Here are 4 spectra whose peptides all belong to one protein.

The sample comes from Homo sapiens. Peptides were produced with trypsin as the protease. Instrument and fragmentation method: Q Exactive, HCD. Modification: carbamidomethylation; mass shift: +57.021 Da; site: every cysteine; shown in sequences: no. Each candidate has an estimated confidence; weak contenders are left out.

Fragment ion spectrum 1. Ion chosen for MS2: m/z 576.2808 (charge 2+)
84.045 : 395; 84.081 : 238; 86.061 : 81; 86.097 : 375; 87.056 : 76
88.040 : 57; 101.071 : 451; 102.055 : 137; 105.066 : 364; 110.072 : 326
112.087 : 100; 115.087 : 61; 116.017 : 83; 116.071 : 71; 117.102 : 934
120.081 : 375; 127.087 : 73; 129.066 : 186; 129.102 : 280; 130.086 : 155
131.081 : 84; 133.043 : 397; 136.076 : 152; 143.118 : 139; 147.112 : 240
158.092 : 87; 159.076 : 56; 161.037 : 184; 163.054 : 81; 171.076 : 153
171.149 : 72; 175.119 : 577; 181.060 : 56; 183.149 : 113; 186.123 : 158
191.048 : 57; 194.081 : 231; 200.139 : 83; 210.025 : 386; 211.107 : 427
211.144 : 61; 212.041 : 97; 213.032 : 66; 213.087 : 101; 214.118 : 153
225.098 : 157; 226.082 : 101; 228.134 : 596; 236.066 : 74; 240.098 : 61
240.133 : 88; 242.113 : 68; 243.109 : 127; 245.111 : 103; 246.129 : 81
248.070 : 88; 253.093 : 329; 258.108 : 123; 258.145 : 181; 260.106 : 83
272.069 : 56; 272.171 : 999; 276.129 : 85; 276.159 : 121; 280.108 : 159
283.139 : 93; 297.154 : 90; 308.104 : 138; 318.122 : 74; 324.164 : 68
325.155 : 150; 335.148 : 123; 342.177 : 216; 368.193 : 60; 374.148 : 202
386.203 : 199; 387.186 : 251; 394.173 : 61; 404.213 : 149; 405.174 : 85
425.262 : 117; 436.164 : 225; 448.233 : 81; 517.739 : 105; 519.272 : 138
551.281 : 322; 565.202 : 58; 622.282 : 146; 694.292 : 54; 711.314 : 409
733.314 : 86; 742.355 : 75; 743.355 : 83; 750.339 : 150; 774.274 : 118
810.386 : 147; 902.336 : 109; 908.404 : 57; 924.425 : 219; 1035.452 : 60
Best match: VQNVCFQEK [99%]
Explained peaks:
  84.05 immonium E-H2O
  84.08 immonium K-NH3
  87.06 immonium N
  101.07 immonium Q
  102.06 immonium E
  120.08 immonium F
  129.10 y1-H2O
  130.09 y1-NH3
  133.04 immonium C(cam)
  147.11 y1
  200.14 a2
  211.11 b2-NH3
  228.13 b2
  258.15 y2-H2O
  324.16 b3-H2O
  342.18 b3
  374.15 internal-NVC
  386.20 y3-H2O
  387.19 y3-NH3
  404.21 y3
  405.17 internal-FQE
  436.16 internal-CFQ
  517.74 y8-H2O^2
  551.28 y4
  565.20 internal-CFQE
  694.29 y5-NH3
  711.31 y5
  810.39 y6
  924.43 y7
  1035.45 y8-NH3

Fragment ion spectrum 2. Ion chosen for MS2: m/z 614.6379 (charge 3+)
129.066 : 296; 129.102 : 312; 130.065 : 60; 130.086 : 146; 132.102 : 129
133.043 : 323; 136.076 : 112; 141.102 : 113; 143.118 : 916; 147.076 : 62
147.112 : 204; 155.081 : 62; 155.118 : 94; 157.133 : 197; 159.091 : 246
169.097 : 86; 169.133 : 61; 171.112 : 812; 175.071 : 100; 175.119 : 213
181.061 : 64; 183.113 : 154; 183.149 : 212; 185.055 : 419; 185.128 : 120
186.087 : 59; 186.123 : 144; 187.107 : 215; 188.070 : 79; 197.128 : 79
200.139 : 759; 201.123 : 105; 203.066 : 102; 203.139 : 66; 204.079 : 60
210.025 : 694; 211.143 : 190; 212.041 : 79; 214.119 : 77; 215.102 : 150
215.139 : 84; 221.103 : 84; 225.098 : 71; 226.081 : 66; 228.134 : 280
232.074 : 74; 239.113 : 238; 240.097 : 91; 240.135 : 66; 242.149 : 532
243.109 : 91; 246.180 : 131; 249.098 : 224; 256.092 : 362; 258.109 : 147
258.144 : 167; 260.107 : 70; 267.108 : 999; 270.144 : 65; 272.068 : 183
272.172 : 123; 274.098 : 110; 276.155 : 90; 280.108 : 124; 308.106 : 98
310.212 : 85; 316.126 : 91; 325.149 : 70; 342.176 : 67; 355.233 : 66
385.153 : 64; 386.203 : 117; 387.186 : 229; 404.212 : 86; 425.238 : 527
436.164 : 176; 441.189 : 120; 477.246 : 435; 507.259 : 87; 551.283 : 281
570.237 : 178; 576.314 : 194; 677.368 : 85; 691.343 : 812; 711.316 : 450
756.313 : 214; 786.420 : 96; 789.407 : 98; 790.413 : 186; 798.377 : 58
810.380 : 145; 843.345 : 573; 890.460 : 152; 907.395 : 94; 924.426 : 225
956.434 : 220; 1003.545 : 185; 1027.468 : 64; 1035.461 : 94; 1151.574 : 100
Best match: HEPLVDVQNVCFQEK [99%]
Explained peaks:
  129.10 y1-H2O
  130.09 y1-NH3
  133.04 immonium C(cam)
  147.11 y1
  239.11 a2
  249.10 b2-H2O
  258.14 y2-H2O
  267.11 b2
  276.16 y2
  310.21 internal-PLV
  342.18 internal-VQN
  386.20 y3-H2O
  387.19 y3-NH3
  404.21 y3
  425.24 internal-PLVD
  436.16 internal-CFQ
  477.25 b4
  551.28 y4
  576.31 b5
  691.34 b6
  711.32 y5
  790.41 b7
  810.38 y6
  907.40 y7-NH3
  924.43 y7
  1035.46 y8-NH3

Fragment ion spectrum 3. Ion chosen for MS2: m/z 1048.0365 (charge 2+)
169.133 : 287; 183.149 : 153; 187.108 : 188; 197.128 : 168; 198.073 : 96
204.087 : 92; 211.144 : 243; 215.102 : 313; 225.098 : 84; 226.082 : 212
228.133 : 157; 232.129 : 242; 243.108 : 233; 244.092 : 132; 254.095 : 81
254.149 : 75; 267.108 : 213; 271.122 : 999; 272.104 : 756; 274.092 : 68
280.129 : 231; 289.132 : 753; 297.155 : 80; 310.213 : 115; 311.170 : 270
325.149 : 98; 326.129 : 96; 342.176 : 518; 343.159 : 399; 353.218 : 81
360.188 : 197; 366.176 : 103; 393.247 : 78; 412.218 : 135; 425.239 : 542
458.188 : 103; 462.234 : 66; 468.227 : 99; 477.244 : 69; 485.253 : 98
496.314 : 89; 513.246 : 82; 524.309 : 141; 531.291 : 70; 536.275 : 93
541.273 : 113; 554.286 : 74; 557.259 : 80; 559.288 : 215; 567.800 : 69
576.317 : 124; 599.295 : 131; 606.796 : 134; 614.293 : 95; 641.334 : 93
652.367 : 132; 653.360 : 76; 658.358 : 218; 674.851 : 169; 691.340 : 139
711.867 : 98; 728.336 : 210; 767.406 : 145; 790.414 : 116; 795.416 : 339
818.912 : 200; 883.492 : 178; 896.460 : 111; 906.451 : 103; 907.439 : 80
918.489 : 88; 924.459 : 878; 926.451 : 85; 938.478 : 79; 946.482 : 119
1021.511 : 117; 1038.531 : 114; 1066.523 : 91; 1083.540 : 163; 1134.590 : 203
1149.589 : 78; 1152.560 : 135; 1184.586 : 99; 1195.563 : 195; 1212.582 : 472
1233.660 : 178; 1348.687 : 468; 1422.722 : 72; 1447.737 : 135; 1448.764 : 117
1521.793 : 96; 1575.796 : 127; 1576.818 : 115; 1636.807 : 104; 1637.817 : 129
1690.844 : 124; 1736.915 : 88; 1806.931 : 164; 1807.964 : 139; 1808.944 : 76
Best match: CKPVNTFVHEPLVDVQNV [99%]
Explained peaks:
  215.10 y2-NH3
  232.13 y2
  271.12 b2-H2O
  272.10 b2-NH3
  289.13 b2
  310.21 internal-PLV
  311.17 internal-PVN
  342.18 y3-H2O
  343.16 y3-NH3
  360.19 y3
  366.18 internal-VHE
  412.22 internal-PVNT
  425.24 internal-PLVD
  462.23 internal-VNTF
  468.23 b4-NH3
  477.24 internal-HEPL
  485.25 b4
  513.25 internal-FVHE
  524.31 internal-PLVDV
  557.26 y5-NH3
  559.29 internal-PVNTF
  599.30 b5
  606.80 b10^2
  652.37 internal-PLVDVQ
  658.36 internal-PVNTFV
  711.87 b12^2
  818.91 b14^2
  883.49 y8
  918.49 a8
  946.48 b8
  1066.52 b9-NH3
  1083.54 b9
  1149.59 y10
  1184.59 a10
  1195.56 b10-NH3
  1212.58 b10
  1422.72 b12
  1521.79 b13
  1636.81 b14
  1637.82 b14+i
  1806.93 y16

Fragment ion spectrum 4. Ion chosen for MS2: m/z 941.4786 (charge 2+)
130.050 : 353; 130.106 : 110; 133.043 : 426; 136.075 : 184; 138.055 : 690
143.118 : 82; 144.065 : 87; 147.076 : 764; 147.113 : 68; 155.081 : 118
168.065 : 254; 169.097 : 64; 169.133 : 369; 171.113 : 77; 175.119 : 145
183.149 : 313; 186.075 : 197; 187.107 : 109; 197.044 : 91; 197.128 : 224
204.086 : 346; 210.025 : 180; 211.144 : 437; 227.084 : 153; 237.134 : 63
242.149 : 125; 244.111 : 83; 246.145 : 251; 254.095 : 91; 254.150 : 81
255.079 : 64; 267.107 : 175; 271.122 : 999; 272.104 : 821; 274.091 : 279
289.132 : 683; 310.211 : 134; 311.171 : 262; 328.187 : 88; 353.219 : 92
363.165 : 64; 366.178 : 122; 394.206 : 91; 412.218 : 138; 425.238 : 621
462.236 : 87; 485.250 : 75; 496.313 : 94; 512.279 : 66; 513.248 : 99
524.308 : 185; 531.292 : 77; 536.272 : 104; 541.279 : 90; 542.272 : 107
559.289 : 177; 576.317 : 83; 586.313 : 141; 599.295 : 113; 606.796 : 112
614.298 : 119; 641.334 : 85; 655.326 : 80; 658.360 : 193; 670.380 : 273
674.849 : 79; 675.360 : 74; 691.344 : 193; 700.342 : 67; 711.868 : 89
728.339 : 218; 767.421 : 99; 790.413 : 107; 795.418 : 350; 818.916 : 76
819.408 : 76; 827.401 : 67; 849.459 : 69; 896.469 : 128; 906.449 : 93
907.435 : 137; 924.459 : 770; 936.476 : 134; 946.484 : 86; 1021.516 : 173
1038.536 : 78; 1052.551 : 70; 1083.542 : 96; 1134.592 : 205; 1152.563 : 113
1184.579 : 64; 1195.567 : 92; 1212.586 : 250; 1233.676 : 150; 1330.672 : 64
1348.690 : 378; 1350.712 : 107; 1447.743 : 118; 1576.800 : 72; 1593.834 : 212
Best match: CKPVNTFVHEPLVDVQ [99%]
Explained peaks:
  130.05 y1-NH3
  133.04 a1
  147.08 y1
  246.15 y2
  271.12 b2-H2O
  272.10 b2-NH3
  289.13 b2
  310.21 internal-PLV
  311.17 internal-PVN
  328.19 internal-LVD
  363.17 internal-NTF
  366.18 internal-VHE
  412.22 internal-PVNT
  425.24 internal-PLVD
  462.24 internal-VNTF
  485.25 b4
  513.25 internal-FVHE
  524.31 internal-PLVDV
  542.27 b9^2
  559.29 internal-PVNTF
  599.30 b5
  606.80 b10^2
  655.33 b11^2
  658.36 internal-PVNTFV
  670.38 y6
  700.34 b6
  711.87 b12^2
  818.92 b14^2
  936.48 y8
  946.48 b8
  1083.54 b9
  1195.57 b10-NH3
  1212.59 b10
  1576.80 y14-NH3
  1593.83 y14

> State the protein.
Ribonuclease pancreatic (RNASE1, P07998).

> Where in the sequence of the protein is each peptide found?
CKPVNTFVHEPLVDVQ (68-83), CKPVNTFVHEPLVDVQNV (68-85), HEPLVDVQNVCFQEK (76-90), VQNVCFQEK (82-90).

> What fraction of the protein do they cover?
23 of 156 amino acid residues (15%).